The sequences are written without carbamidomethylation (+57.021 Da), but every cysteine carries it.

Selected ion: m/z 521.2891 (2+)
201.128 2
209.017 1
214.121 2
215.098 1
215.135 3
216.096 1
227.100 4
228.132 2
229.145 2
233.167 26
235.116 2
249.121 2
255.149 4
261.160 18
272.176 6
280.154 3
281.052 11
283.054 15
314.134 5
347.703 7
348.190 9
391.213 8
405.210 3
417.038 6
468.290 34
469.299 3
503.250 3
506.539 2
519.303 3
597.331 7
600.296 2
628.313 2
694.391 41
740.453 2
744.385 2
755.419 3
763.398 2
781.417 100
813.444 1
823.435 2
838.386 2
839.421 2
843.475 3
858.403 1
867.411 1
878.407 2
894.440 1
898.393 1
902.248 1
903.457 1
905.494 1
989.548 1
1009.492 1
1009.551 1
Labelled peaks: 227.10 int(PE), 233.17 a2, 255.15 y2-NH3, 261.16 b2, 272.18 y2, 314.13 int(SPE), 347.70 y6++, 348.19 b3, 391.21 y7++, 468.29 y4, 597.33 y5, 694.39 y6, 763.40 y7-H2O, 781.42 y7
Ranked matches: {"FISPEPVPR": 0.99}
PTMs: none
Molecular formula: C49H76N12O13
Calculated monoisotopic mass: 1040.5655 Da
Intensity explained: 74%
Cleavages seen: 5 of 8
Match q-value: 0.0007
Precursor neutral mass: 1040.564 Da
Stretches of unproven order: F1-I2, P6-V7, P8-R9

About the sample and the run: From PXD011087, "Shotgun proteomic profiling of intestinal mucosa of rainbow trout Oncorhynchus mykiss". The origin of the sample is Oncorhynchus mykiss. Sample conditions: material: posterior intestinal mucosa; treatment: Yersinia ruckeri biotype 2 (A7959-11) bath exposure; time: 3 days post exposure; extract: FASP tryptic digest. Cleaved with trypsin. The instrument in this experiment was TripleTOF 5600.